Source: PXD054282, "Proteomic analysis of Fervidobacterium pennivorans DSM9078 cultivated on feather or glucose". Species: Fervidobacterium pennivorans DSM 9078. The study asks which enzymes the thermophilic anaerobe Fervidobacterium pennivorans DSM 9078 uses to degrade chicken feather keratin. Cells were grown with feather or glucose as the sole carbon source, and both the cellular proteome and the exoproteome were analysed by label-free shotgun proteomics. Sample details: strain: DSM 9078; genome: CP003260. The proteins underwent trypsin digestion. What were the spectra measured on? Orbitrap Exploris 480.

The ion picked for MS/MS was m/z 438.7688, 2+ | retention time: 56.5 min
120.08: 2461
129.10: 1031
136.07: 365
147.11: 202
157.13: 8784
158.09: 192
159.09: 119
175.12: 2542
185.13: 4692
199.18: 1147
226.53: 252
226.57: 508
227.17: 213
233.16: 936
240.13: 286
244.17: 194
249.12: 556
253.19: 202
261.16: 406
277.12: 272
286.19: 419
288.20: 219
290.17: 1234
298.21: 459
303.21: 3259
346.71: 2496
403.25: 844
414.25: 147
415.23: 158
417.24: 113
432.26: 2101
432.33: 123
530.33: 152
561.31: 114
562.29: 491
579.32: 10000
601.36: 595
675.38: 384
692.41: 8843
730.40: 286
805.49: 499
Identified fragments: F immonium at 120.08; a2 at 157.13; y1-NH3 at 158.09; y1 at 175.12; b2 at 185.13; LI-CO internal at 199.18; LI internal at 227.17; IF-CO internal at 233.16; FE-CO internal at 249.12; IF internal at 261.16; FE internal at 277.12; y2-NH3 at 286.19; y4^2 at 290.17; b3 at 298.21; y2 at 303.21; y5^2 at 346.71; y6^2 at 403.25; y3-H2O at 414.25; y3-NH3 at 415.23; y3 at 432.26; y4-H2O at 561.31; y4-NH3 at 562.29; y4 at 579.32; y5-NH3 at 675.38; y5 at 692.41; y6 at 805.49
Likeliest peptide: ALIFEKR 99%
Chemical formula: C41H69N11O10
Precursor error: +0.2 ppm
Share of listed intensity explained: 92%
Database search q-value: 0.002
Protein's organism: Fervidobacterium pennivorans
Measured neutral mass: 875.523 Da
Termini: one end was not made by the enzyme